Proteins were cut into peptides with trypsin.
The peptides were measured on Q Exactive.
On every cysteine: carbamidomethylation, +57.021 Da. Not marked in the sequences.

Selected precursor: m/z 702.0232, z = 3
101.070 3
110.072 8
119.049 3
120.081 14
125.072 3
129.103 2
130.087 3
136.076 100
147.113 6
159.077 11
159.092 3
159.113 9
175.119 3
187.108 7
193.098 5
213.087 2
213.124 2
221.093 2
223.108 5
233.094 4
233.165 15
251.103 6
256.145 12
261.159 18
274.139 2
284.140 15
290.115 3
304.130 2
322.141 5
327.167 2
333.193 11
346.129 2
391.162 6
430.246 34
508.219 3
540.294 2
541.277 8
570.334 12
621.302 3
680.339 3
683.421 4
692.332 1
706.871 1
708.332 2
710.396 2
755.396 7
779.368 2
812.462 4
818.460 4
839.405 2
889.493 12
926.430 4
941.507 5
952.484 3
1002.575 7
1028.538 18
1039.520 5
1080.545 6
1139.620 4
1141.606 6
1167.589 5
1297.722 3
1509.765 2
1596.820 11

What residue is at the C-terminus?
Lysine, symbol K.

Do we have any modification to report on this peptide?
No modifications to list.

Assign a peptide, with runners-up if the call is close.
{"TGYSVSPDGTHIAFLQPWK": "99%"}

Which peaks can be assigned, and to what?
{"immonium Q": 101.070, "immonium H": 110.072, "immonium F": 120.081, "y1-H2O+": 129.103, "y1-NH3+": 130.087, "immonium Y": 136.076, "y1+": 147.113, "b2+": 159.077, "immonium W": 159.092, "int. SV-CO": 159.113, "int. SV": 187.108, "int. GY-CO": 193.098, "int. PD": 213.087, "int. GY": 221.093, "int. YS-CO": 223.108, "int. YS-H2O": 233.094, "int. YS": 251.103, "int. PW-CO": 256.145, "int. SVS": 274.139, "int. PW": 284.140, "b3-H2O+": 304.130, "b3+": 322.141, "y2+": 333.193, "b4-H2O+": 391.162, "y3+": 430.246, "int. PDGTH": 508.219, "y4-H2O+": 540.294, "y4-NH3+": 541.277, "int. PDGTHI": 621.302, "b7+": 692.332, "y12++": 706.871, "b14-H2O++": 708.332, "y13++": 755.396, "y6+": 818.460, "y7+": 889.493, "y8+": 1002.575, "y11+": 1297.722, "y14+": 1596.820}
Probably mixed in: LFISEELPNIAR (2+, m/z 701.39): y1+ 175.119, b2+ 261.159, y5+ 570.334, y6+ 683.421, y7+ 812.462, y8+ 941.507, y9+ 1028.538